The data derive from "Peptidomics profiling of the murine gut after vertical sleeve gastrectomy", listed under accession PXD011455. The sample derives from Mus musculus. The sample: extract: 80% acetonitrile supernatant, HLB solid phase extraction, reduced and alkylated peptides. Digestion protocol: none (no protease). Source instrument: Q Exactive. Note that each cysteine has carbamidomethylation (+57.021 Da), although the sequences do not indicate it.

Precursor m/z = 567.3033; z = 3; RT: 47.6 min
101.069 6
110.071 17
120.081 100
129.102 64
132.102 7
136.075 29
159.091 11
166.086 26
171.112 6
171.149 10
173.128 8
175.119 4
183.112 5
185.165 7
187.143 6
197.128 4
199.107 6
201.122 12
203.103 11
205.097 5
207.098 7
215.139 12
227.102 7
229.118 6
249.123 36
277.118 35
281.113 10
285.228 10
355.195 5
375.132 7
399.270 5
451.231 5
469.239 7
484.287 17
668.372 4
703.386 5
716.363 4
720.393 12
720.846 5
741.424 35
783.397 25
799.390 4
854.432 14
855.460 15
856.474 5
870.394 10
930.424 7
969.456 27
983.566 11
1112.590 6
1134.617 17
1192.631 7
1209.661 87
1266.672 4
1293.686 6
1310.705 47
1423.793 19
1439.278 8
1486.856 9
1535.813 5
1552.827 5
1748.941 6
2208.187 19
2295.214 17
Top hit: FELTGQIAHILPMMV
Match probability: 90%
Formula: C78H126N18O20S2 | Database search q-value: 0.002 | Protein: Chloride channel protein 1 (Clcn1, Q64347) | Protein positions: 547-561 | Residues whose order the peaks leave open: G5-H9, I10-M13, M14-V15
Identified fragments:
imm(H): 110.071
imm(F): 120.081
internal LT-28: 187.143
internal LT-18: 197.128
internal LT: 215.139
y2: 249.123
b2: 277.118
y6: 703.386
b14-17^2: 783.397
y11-17: 1192.631
y11: 1209.661
y12-17: 1293.686
y12: 1310.705
y13: 1423.793
y14-17: 1535.813
y14: 1552.827